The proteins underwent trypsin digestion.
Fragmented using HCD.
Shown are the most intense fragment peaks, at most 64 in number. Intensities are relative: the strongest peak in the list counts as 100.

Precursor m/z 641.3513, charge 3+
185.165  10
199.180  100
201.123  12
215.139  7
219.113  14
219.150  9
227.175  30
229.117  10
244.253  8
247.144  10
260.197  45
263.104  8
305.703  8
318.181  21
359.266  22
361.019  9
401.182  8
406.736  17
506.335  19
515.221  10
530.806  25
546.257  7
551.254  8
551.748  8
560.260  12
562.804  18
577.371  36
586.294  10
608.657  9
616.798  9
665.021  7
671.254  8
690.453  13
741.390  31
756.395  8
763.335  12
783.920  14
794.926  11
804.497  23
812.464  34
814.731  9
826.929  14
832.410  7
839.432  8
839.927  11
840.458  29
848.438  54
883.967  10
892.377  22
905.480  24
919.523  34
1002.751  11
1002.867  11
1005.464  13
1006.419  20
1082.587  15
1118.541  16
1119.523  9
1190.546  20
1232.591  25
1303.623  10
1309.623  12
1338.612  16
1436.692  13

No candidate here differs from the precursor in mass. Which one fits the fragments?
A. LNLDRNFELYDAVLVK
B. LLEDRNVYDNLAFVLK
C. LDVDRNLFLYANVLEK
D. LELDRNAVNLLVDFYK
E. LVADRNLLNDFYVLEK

LLEDRNVYDNLAFVLK, listed as B. For the b and y ions, the match counts are 1 for A, 16 for B, 1 for C, 3 for D and 1 for E.

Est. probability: 0.99
Peak identities: 260.197 is y2 | 359.266 is y3 | 506.335 is y4 | 577.371 is y5 | 690.453 is y6 | 804.497 is y7 | 919.523 is y8 | 1082.587 is y9 | 783.920 is y13++ | 848.438 is y14++ | 227.175 is b2 | 741.390 is b6 | 840.458 is b7 | 1118.541 is b9 | 1232.591 is b10 | 616.798 is b10++ | 839.432 is y14-H2O++ | 839.927 is y14-NH3++ | 199.180 is a2 | 812.464 is a7 | 219.113 is int. AF | 219.150 is int. FV-CO | 247.144 is int. FV | 318.181 is int. AFV | 515.221 is int. EDRN